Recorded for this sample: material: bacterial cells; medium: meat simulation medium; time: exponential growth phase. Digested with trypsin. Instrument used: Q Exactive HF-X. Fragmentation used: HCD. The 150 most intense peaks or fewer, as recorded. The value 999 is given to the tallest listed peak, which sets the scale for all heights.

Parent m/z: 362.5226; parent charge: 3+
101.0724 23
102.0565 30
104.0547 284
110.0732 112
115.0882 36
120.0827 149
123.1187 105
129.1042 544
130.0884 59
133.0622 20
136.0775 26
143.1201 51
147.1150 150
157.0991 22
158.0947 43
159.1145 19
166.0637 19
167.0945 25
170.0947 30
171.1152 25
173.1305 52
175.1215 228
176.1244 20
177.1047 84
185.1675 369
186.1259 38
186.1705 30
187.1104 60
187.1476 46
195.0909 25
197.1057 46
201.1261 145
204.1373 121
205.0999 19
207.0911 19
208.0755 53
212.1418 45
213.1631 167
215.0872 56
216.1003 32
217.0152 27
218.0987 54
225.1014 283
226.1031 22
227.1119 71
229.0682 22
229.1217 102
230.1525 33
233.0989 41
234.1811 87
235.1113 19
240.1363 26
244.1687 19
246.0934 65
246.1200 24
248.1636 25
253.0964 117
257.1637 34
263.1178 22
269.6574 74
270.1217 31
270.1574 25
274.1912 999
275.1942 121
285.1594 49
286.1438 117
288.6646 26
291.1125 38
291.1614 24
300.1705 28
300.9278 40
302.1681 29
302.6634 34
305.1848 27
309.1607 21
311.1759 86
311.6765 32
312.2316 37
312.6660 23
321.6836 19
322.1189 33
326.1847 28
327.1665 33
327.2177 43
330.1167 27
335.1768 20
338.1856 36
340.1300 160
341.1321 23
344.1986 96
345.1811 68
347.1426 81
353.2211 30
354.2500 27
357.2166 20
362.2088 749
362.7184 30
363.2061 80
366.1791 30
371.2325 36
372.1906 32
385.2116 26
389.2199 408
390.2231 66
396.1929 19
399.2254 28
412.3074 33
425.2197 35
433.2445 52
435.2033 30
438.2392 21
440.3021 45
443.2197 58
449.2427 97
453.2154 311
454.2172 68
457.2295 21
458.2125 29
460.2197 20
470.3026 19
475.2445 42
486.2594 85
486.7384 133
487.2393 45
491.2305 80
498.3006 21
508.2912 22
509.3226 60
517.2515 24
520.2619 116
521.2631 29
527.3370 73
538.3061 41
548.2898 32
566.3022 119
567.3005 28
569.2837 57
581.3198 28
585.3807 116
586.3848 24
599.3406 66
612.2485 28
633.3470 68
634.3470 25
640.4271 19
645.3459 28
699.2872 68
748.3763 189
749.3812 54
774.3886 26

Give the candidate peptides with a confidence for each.
1. LSHDLMDVR - 99%

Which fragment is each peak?
274.1912 (y2), 389.2199 (y3), 453.2154 (b4), 104.0547 (Imm-M), 175.1215 (y1), 748.3763 (y6), 340.1300 (internal SHD), 201.1261 (b2), 486.7384 (y8^2), 275.1942 (y2 isotope), 566.3022 (b5), 520.2619 (y4), 110.0732 (Imm-H), 227.1119 (b4^2), 633.3470 (y5), 454.2172 (b4 isotope), 390.2231 (y3 isotope), 443.2197 (y7^2), 749.3812 (y6 isotope), 173.1305 (a2), 487.2393 (y8^2 isotope), 158.0947 (y1-NH3), 538.3061 (a5), 338.1856 (b3), 425.2197 (a4), 257.1637 (y2-NH3), 322.1189 (internal SHD-H2O), 372.1906 (y3-NH3), 548.2898 (b5-H2O), 366.1791 (y6-NH3^2), 435.2033 (b4-H2O), 521.2631 (y4 isotope), 567.3005 (b5 isotope), 634.3470 (y5 isotope), 341.1321 (internal SHD isotope), 176.1244 (y1 isotope)

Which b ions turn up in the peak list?
b2, b3, b4 and b5.

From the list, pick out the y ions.
y1, y2, y3, y4, y5, y6, y7 and y8.

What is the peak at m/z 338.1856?
The peak at m/z 338.1856 comes from b3, that is, the first 3 residues (LSH), charge 1+.

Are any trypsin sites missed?
Zero missed sites.